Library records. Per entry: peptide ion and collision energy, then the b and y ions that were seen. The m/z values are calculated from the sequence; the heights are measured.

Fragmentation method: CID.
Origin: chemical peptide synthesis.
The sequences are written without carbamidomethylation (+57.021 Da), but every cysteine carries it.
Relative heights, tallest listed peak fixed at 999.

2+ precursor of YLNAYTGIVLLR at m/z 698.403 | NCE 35
277.155 161 "b2"
288.203 107 "y2"
335.734 1 "y6(2+)"
386.258 1 "y7(2+)"
391.198 201 "b3"
401.287 240 "y3"
462.235 273 "b4"
500.355 380 "y4"
560.330 54 "y10(2+)"
613.440 127 "y5"
625.298 253 "b5"
670.461 641 "y6"
726.346 139 "b6"
771.509 999 "y7"
783.367 31 "b7"
896.451 102 "b8"
934.572 913 "y8"
995.520 117 "b9"
1005.609 308 "y9"
1108.604 92 "b10"
1119.652 630 "y10"
1221.688 64 "b11"
1232.736 8 "y11"

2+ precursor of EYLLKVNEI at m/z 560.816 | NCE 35
261.145 94 "y2"
293.113 98 "b2"
324.192 3 "b5(2+)"
358.221 34 "y6(2+)"
375.187 178 "y3"
406.197 112 "b3"
414.763 168 "y7(2+)"
430.747 23 "b7(2+)"
474.256 234 "y4"
495.269 231 "b8(2+)"
496.295 30 "y8(2+)"
519.281 93 "b4"
602.351 999 "y5"
647.376 28 "b5"
715.435 346 "y6"
746.445 33 "b6"
828.519 204 "y7"
860.488 60 "b7"
989.530 40 "b8"
991.582 8 "y8"

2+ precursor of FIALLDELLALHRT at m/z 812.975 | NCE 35
261.160 66 "b2"
276.167 72 "y2"
332.197 151 "b3"
412.261 4 "y7(2+)"
413.226 278 "y3"
445.281 112 "b4"
476.782 8 "y8(2+)"
526.310 344 "y4"
534.296 12 "y9(2+)"
558.365 59 "b5"
590.838 66 "y10(2+)"
597.347 594 "y5"
647.380 129 "y11(2+)"
673.392 102 "b6"
675.395 7 "b12(2+)"
682.898 203 "y12(2+)"
710.431 336 "y6"
739.440 95 "y13(2+)"
753.446 999 "b13(2+)"
802.435 62 "b7"
823.515 177 "y7"
915.519 227 "b8"
952.557 314 "y8"
1028.603 140 "b9"
1067.584 556 "y9"
1099.640 193 "b10"
1180.668 332 "y10"
1212.724 72 "b11"
1293.753 79 "y11"
1349.783 140 "b12"
1364.790 119 "y12"
1477.874 1 "y13"

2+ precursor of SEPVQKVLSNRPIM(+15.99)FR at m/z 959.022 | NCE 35
314.135 7 "b3"
322.187 23 "y2"
413.203 11 "b4"
441.258 4 "b8(2+)"
469.223 11 "y3"
541.262 20 "b5"
575.313 3 "y9(2+)"
582.307 3 "y4"
624.848 5 "y10(2+)"
668.373 4 "b12(2+)"
669.357 14 "b6"
679.360 98 "y5"
688.895 18 "y11(2+)"
724.915 5 "b13(2+)"
768.425 76 "b7"
798.432 32 "b14(2+)"
802.459 36 "y13(2+)"
835.461 23 "y6"
850.985 999 "y14(2+)"
871.967 34 "b15(2+)"
881.509 82 "b8"
915.506 30 "y15(2+)"
949.504 36 "y7"
968.541 16 "b9"
1036.536 19 "y8"
1082.584 17 "b10"
1149.620 20 "y9"
1238.685 191 "b11"
1248.688 13 "y10"
1335.738 4 "b12"
1376.783 3 "y11"
1448.822 25 "b13"
1504.842 4 "y12"
1595.857 10 "b14"
1603.910 2 "y13"
1742.926 45 "b15"

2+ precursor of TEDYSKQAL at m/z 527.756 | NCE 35
203.139 258 "y2"
231.098 414 "b2"
331.198 58 "y3"
346.124 207 "b3"
355.198 4 "y6(2+)"
412.711 29 "y7(2+)"
426.690 46 "b7(2+)"
459.293 135 "y4"
462.209 447 "b8(2+)"
477.232 28 "y8(2+)"
509.188 571 "b4"
546.325 261 "y5"
596.220 94 "b5"
709.388 250 "y6"
724.315 90 "b6"
824.415 999 "y7"
852.373 230 "b7"
923.411 340 "b8"
953.457 7 "y8"